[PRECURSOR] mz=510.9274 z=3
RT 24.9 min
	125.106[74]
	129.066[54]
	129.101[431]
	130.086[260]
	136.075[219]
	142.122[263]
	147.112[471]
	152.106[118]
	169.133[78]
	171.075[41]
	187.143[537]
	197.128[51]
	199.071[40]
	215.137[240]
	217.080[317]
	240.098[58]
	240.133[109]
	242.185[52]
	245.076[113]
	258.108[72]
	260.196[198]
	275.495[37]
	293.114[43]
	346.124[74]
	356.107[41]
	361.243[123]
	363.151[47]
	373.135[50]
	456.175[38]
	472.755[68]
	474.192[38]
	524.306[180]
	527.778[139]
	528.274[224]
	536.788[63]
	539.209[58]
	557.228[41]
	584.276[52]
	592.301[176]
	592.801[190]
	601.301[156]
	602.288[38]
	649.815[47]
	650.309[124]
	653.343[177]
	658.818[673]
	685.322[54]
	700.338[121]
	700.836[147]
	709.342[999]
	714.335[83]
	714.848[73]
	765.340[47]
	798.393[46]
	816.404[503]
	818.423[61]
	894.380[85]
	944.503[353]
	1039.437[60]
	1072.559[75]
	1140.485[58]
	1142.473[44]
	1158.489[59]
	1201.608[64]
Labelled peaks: y1-H2O = 129.101, y1-NH3 = 130.086, Imm-Y = 136.075, y1 = 147.112, a2 = 187.143, b2-H2O = 197.128, internal-TD-H2O = 199.071, b2 = 215.137, internal-TD = 217.080, internal-EQ-H2O = 240.098, y2-H2O = 242.185, internal-DE = 245.076, internal-EQ = 258.108, y2 = 260.196, internal-YE = 293.114, internal-TDE = 346.124, y3 = 361.243, internal-DEQ = 373.135, internal-YEY = 456.175, y7^2 = 472.755, y4 = 524.306, y8-H2O^2 = 527.778, y8-NH3^2 = 528.274, y8^2 = 536.788, y9-H2O^2 = 592.301, y9-H2O^2+i = 592.801, y9^2 = 601.301, y10-H2O^2 = 649.815, y10-NH3^2 = 650.309, y5 = 653.343, y10^2 = 658.818, y11-H2O^2 = 700.338, y11-NH3^2 = 700.836, y11^2 = 709.342, y6-H2O = 798.393, y6 = 816.404, y7 = 944.503, y8 = 1072.559, y9 = 1201.608
Candidates:
#1 LTDEQKYEYTIK: 0.99
Modifications: none
Monoisotopic mass: 1529.7613 Da
Error: -0.6 ppm
Intensity explained: 82%
Cleavages seen: 11 of 11
Protein match: UDP-Glucose Glycoprotein glucosylTransferase (uggt-1, Q9GPA0)
Species: Caenorhabditis elegans
Neutral mass: 1529.760 Da
Order not fixed by the main ion series: none

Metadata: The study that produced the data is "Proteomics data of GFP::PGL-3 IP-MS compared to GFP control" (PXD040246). Organism of origin: Caenorhabditis elegans. Recorded for this sample: material: embryos; treatment: heat stress (26 °C); extract: GFP-Trap immunoprecipitation. Digestion: trypsin. The instrument was Orbitrap Exploris 480, and the fragmentation method was HCD.